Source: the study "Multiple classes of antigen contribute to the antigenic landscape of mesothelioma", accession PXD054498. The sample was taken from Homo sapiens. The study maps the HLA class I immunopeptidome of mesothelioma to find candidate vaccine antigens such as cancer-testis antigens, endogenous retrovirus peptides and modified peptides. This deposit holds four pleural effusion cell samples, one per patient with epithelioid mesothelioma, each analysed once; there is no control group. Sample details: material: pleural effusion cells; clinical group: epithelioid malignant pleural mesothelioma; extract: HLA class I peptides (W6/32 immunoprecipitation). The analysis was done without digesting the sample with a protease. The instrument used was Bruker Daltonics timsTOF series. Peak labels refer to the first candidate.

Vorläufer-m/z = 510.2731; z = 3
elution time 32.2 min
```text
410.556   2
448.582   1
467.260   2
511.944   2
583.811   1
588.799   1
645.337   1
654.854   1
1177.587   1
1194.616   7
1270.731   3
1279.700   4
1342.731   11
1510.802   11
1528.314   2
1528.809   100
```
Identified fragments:
ion	m/z
y9	1270.731
y10+++	467.260
b9-NH3	1194.616
precursor	1528.809
Peptide call: EERERIIREIW (prob. 0.30) or EERERILREIW (prob. 0.30)
Precursor neutral mass: 1527.797 Da